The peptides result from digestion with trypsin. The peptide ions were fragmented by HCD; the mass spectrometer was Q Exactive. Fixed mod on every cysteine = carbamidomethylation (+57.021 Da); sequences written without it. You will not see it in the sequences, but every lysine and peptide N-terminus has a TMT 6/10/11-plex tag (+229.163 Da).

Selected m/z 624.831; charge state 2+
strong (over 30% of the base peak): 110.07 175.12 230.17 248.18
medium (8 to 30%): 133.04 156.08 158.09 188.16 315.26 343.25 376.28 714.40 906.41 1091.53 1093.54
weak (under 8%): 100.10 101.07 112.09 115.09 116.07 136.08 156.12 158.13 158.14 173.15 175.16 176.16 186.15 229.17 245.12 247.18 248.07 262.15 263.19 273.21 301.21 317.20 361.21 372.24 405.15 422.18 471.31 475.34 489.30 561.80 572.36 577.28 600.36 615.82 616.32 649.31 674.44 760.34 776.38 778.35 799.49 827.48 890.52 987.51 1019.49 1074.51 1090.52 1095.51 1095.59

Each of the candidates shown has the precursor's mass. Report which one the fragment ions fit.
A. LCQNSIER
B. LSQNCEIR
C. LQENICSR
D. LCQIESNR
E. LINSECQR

Option C, LQENICSR. Matched b and y ions per candidate: 3 for A, 4 for B, 12 for C, 3 for D and 3 for E.

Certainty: secure, 99%
Assignments:
- 175.12: y1
- 262.15: y2
- 422.18: y3
- 649.31: y5
- 778.35: y6
- 906.41: y7
- 343.25: b1
- 471.31: b2
- 600.36: b3
- 714.40: b4
- 827.48: b5
- 987.51: b6
- 158.09: y1-NH3
- 245.12: y2-NH3
- 405.15: y3-NH3
- 760.34: y6-H2O
- 315.26: a1
- 572.36: a3
- 799.49: a5
- 615.82: prec-H2O(2+)
- 616.32: prec-NH3(2+)
- 101.07: Imm-Q
- 112.09: Imm-R-NH3
- 133.04: Imm-C(cam)
- 230.17: whole tag